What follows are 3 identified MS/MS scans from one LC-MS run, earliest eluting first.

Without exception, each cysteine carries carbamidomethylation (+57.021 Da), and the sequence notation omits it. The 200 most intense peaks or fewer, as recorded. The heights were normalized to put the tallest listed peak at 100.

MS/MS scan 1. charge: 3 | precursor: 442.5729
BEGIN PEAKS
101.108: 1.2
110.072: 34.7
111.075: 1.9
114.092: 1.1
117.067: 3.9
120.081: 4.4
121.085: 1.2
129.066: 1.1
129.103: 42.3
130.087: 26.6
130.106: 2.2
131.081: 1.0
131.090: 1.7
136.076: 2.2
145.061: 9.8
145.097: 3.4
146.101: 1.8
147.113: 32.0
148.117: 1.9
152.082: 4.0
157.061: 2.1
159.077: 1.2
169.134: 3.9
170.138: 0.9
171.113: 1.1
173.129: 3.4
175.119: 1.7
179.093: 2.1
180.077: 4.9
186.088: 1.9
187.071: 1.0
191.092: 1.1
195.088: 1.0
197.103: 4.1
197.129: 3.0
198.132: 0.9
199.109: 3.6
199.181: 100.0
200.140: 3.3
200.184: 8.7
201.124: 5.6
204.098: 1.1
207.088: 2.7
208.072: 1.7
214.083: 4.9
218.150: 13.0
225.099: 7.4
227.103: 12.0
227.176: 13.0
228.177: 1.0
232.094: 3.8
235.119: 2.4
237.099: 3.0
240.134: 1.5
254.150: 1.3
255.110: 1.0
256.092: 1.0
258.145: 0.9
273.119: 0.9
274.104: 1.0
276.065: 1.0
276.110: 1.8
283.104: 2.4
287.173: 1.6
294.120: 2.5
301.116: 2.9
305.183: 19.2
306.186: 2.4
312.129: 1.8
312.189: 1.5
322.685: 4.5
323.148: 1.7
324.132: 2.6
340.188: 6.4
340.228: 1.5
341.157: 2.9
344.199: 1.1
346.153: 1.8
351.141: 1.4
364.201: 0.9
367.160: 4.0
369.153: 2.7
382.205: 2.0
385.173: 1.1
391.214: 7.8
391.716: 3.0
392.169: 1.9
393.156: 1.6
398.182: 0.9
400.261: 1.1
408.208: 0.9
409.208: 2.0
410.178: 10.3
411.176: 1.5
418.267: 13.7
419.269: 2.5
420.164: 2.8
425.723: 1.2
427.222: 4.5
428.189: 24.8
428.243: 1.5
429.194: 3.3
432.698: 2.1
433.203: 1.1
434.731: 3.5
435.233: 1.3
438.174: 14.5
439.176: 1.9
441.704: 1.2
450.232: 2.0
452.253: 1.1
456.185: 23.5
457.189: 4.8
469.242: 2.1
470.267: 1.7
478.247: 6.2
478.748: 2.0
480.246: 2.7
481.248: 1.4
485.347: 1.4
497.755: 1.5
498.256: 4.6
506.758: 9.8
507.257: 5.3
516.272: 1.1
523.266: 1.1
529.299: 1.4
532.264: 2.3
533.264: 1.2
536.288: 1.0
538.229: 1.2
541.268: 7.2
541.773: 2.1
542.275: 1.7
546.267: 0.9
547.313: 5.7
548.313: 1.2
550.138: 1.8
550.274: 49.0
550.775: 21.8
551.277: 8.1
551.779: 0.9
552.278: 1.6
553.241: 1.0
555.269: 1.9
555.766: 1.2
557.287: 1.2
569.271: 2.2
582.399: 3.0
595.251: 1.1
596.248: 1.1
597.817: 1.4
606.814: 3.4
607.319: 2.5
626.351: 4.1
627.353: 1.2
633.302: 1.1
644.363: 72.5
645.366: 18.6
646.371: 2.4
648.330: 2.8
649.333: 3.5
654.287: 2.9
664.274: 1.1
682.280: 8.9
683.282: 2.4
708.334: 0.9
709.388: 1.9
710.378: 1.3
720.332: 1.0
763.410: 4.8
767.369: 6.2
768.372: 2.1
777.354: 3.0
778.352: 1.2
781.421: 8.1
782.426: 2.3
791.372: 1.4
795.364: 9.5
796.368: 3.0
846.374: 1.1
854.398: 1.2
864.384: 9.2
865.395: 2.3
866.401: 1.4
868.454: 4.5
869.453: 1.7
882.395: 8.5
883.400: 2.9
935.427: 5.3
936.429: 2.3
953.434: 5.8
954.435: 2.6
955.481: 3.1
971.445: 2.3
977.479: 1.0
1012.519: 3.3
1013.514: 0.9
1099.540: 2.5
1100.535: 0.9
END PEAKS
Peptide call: LISGSSHPEISAK (confidence 0.99)
Elemental formula: C57H96N16O20 | Calculated monoisotopic mass: 1324.6987 Da | Precursor mass error: -1.4 ppm | Intensity explained: 68% | Bond coverage: 12 of 12 | Stretches of unproven order: none
Peaks accounted for:
- imm K, 101.108
- imm H, 110.072
- imm H iso1, 111.075
- internal SG-CO, 117.067
- y1-H2O, 129.103
- y1-NH3, 130.087
- y1-H2O iso1, 130.106
- internal SA-CO, 131.081
- y1-NH3 iso1, 131.090
- internal SG, 145.061
- y1, 147.113
- y1 iso1, 148.117
- internal SA, 159.077
- internal SH-CO, 197.103
- internal PE-CO, 199.109
- a2, 199.181
- y2-H2O, 200.140
- a2 iso1, 200.184
- y2-NH3, 201.124
- internal SH-H2O, 207.088
- internal SGS-H2O, 214.083
- y2, 218.150
- internal SH, 225.099
- internal PE, 227.103
- b2, 227.176
- b2 iso1, 228.177
- internal SGS, 232.094
- internal HP, 235.119
- internal ISG-H2O, 240.134
- internal ISG, 258.145
- y3-H2O, 287.173
- internal SSH-H2O, 294.120
- y3, 305.183
- y3 iso1, 306.186
- internal SSH, 312.129
- y6++, 322.685
- internal PEI, 340.188
- internal GSSH, 369.153
- y7++, 391.214
- y7++ iso1, 391.716
- y4, 418.267
- y4 iso1, 419.269
- y8-H2O++, 425.723
- internal PEIS, 427.222
- y8++, 434.731
- y8++ iso1, 435.233
- y9-H2O++, 469.242
- y9++, 478.247
- y9++ iso1, 478.748
- y10-H2O++, 497.755
- internal PEISA, 498.256
- y10++, 506.758
- y10++ iso1, 507.257
- y5-H2O, 529.299
- y11-H2O++, 541.268
- y11-H2O++ iso1, 541.773
- y11-H2O++ iso2, 542.275
- y5, 547.313
- y5 iso1, 548.313
- y11++, 550.274
- y11++ iso1, 550.775
- y11++ iso2, 551.277
- y11++ iso3, 551.779
- y12-H2O++, 597.817
- y12++, 606.814
- y12++ iso1, 607.319
- y6-H2O, 626.351
- y6-H2O iso1, 627.353
- y6, 644.363
- y6 iso1, 645.366
- y6 iso2, 646.371
- y7-H2O, 763.410
- y7, 781.421
- y7 iso1, 782.426
- y8, 868.454
- y8 iso1, 869.453
- y9, 955.481
- y11, 1099.540
- y11 iso1, 1100.535

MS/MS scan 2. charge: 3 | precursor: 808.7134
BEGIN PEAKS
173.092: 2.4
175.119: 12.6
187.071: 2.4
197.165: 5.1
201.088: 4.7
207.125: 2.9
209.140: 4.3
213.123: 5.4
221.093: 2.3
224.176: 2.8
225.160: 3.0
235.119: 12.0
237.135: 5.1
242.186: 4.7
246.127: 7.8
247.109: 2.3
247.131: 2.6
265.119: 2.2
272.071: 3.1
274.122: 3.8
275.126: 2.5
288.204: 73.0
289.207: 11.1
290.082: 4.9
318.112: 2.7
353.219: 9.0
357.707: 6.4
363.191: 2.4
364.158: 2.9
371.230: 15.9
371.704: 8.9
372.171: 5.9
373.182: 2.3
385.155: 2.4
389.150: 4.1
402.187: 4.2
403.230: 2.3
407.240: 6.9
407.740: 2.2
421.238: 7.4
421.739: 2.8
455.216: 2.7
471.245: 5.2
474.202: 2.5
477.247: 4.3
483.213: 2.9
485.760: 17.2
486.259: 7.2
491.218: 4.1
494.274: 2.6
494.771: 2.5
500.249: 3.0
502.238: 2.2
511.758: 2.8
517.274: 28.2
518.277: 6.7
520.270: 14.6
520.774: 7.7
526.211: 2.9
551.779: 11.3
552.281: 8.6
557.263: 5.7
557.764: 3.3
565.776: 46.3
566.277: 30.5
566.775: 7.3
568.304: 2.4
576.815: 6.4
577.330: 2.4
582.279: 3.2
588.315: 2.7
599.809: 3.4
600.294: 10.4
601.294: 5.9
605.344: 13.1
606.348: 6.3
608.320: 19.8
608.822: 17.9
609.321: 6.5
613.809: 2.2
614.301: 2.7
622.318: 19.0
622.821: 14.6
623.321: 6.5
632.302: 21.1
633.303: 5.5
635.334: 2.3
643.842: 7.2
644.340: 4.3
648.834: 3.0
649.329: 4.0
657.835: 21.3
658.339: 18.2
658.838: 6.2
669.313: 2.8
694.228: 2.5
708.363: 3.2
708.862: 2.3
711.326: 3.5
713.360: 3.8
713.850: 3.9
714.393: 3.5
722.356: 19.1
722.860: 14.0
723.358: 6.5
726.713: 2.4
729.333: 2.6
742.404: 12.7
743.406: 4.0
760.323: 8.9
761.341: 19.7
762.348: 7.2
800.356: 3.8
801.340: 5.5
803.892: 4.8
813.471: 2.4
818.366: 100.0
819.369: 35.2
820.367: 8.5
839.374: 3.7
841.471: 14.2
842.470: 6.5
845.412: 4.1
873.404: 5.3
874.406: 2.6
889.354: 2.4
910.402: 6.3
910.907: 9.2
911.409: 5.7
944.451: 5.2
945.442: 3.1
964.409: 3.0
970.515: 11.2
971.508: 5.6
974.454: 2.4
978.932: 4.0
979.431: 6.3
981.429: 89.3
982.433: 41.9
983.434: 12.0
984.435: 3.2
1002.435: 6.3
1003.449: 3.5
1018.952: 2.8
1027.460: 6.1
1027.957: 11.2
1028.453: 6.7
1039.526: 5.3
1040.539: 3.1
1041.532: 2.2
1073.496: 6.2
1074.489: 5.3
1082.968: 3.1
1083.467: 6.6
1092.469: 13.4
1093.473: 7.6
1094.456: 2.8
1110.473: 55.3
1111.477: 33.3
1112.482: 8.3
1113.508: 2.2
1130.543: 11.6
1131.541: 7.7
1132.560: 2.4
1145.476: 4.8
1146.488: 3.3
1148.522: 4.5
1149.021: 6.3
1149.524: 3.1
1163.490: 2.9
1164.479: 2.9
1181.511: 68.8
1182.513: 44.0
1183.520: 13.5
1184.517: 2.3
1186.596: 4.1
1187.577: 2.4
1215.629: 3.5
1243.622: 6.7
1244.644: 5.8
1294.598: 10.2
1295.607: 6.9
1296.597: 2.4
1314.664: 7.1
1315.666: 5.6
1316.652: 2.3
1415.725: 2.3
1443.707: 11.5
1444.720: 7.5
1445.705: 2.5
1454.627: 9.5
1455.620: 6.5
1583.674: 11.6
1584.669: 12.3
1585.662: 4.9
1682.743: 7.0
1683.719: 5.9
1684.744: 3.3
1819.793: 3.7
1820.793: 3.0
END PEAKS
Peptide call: KLEPHHVECIAEYGEDNDLR (confidence 0.99)
Elemental formula: C103H158N30O36S | Calculated monoisotopic mass: 2423.1176 Da | Precursor mass error: +0.3 ppm | Intensity explained: 83% | Bond coverage: 19 of 19 | Stretches of unproven order: none
Peaks accounted for:
- internal AE-CO, 173.092
- y1, 175.119
- internal GE, 187.071
- internal AE, 201.088
- internal PH-CO, 207.125
- internal HV-CO, 209.140
- internal YG, 221.093
- b2-H2O, 224.176
- b2-NH3, 225.160
- internal PH, 235.119
- internal HV, 237.135
- b2, 242.186
- internal CI-CO, 246.127
- internal HH-CO, 247.131
- internal EC-H2O, 272.071
- internal CI, 274.122
- internal HH, 275.126
- y2, 288.204
- y2 iso1, 289.207
- internal EC, 290.082
- b3-H2O, 353.219
- b6-NH3++, 363.191
- b3, 371.230
- b6++, 371.704
- y6-H2O++, 372.171
- internal VEC, 389.150
- y3, 403.230
- b7++, 421.238
- b7++ iso1, 421.739
- internal PHHV, 471.245
- internal ECIA, 474.202
- b8-NH3++, 477.247
- b8++, 485.760
- b8++ iso1, 486.259
- y8++, 491.218
- y4-NH3, 500.249
- internal VECI, 502.238
- y4, 517.274
- y4 iso1, 518.277
- internal HVEC, 526.211
- b9-NH3++, 557.263
- b9-NH3++ iso1, 557.764
- b9++, 565.776
- b9++ iso1, 566.277
- b9++ iso2, 566.775
- b5-NH3, 588.315
- internal PHHVE, 600.294
- internal PHHVE iso1, 601.294
- b5, 605.344
- b5 iso1, 606.348
- b10-NH3++, 613.809
- b10++, 622.318
- b10++ iso1, 622.821
- b10++ iso2, 623.321
- y5, 632.302
- y5 iso1, 633.303
- b11-H2O++, 648.834
- b11-NH3++, 649.329
- b11++, 657.835
- b11++ iso1, 658.339
- b11++ iso2, 658.838
- b12-H2O++, 713.360
- b12-NH3++, 713.850
- b12++, 722.356
- b12++ iso1, 722.860
- b12++ iso2, 723.358
- b6, 742.404
- b6 iso1, 743.406
- internal PHHVEC, 760.323
- y6, 761.341
- y6 iso1, 762.348
- y7-H2O, 800.356
- y7-NH3, 801.340
- b13++, 803.892
- a7, 813.471
- y7, 818.366
- y7 iso1, 819.369
- y7 iso2, 820.367
- b7, 841.471
- b7 iso1, 842.470
- y15++, 910.402
- y15++ iso1, 910.907
- y15++ iso2, 911.409
- y8-NH3, 964.409
- b8, 970.515
- y16++, 978.932
- y16++ iso1, 979.431
- y8, 981.429
- y8 iso1, 982.433
- y8 iso2, 983.434
- y8 iso3, 984.435
- y17-NH3++, 1018.952
- y17++, 1027.460
- y17++ iso1, 1027.957
- y17++ iso2, 1028.453
- y18-H2O++, 1082.968
- y18-NH3++, 1083.467
- y9-H2O, 1092.469
- y9-H2O iso1, 1093.473
- y9, 1110.473
- y9 iso1, 1111.477
- y9 iso2, 1112.482
- b9-NH3, 1113.508
- b9, 1130.543
- b9 iso1, 1131.541
- y19++, 1148.522
- y19++ iso1, 1149.021
- y19++ iso2, 1149.524
- y10-H2O, 1163.490
- y10-NH3, 1164.479
- y10, 1181.511
- y10 iso1, 1182.513
- y10 iso2, 1183.520
- y10 iso3, 1184.517
- a10, 1215.629
- b10, 1243.622
- y11, 1294.598
- y11 iso1, 1295.607
- b11, 1314.664
- b11 iso1, 1315.666
- b12, 1443.707
- b12 iso1, 1444.720
- y12, 1454.627
- y12 iso1, 1455.620
- y13, 1583.674
- y13 iso1, 1584.669
- y13 iso2, 1585.662
- y14, 1682.743
- y15, 1819.793
- y15 iso1, 1820.793

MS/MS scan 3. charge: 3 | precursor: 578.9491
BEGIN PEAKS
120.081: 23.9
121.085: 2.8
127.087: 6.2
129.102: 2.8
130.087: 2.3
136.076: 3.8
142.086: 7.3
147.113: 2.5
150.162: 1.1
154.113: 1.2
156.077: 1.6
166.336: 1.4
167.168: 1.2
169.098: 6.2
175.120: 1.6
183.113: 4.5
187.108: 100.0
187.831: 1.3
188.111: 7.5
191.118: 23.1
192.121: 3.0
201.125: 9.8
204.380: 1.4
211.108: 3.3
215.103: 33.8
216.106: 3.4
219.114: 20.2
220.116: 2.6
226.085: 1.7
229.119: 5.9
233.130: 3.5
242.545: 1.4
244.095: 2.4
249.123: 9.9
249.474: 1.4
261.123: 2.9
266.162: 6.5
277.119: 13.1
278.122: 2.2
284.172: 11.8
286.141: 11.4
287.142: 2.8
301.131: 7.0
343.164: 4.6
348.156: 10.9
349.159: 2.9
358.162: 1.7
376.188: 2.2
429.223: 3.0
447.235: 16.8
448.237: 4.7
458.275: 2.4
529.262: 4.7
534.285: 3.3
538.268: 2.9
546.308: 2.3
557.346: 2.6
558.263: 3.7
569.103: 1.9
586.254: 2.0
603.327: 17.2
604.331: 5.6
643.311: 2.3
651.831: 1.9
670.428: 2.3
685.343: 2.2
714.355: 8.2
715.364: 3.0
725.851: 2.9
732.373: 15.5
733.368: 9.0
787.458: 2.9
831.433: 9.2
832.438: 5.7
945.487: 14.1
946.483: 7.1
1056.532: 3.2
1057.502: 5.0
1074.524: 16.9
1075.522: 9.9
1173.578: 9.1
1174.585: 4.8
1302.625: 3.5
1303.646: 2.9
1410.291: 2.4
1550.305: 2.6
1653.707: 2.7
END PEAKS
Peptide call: DVAFEVENVEGVYHK (confidence 0.99)
Elemental formula: C78H115N19O26 | Calculated monoisotopic mass: 1733.8261 Da | Precursor mass error: -0.3 ppm | Intensity explained: 85% | Bond coverage: 13 of 14 | Stretches of unproven order: D1-V2
Peaks accounted for:
- imm F, 120.081
- imm F iso1, 121.085
- y1-H2O, 129.102
- y1-NH3, 130.087
- imm Y, 136.076
- y1, 147.113
- a2, 187.108
- a2 iso1, 188.111
- internal AF-CO, 191.118
- internal AF-CO iso1, 192.121
- internal EV-CO, 201.125
- internal EV-H2O, 211.108
- b2, 215.103
- b2 iso1, 216.106
- internal AF, 219.114
- internal AF iso1, 220.116
- internal EN-H2O, 226.085
- internal EV, 229.119
- internal EN, 244.095
- internal FE-CO, 249.123
- y2-H2O, 266.162
- internal FE, 277.119
- internal FE iso1, 278.122
- y2, 284.172
- b3, 286.141
- b3 iso1, 287.142
- internal YH, 301.131
- internal VEN, 343.164
- internal AFE, 348.156
- internal AFE iso1, 349.159
- internal EVE, 358.162
- internal FEV, 376.188
- y3-H2O, 429.223
- y3, 447.235
- y3 iso1, 448.237
- y9-NH3++, 529.262
- y4, 546.308
- y5, 603.327
- y5 iso1, 604.331
- b6-H2O, 643.311
- y11++, 651.831
- y6-H2O, 714.355
- y6-H2O iso1, 715.364
- y6, 732.373
- y7, 831.433
- y7 iso1, 832.438
- y8, 945.487
- y8 iso1, 946.483
- y9-H2O, 1056.532
- y9-NH3, 1057.502
- y9, 1074.524
- y9 iso1, 1075.522
- y10, 1173.578
- y10 iso1, 1174.585
- y11, 1302.625

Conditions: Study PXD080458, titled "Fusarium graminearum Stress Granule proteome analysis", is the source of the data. Sample origin: Fusarium graminearum. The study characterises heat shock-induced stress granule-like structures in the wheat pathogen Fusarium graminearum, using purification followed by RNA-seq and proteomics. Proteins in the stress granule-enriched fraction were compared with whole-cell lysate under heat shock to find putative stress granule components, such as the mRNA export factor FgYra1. Recorded for this sample: extract: stress granule-enriched fraction. The protease here was trypsin. What were the spectra measured on? Q Exactive.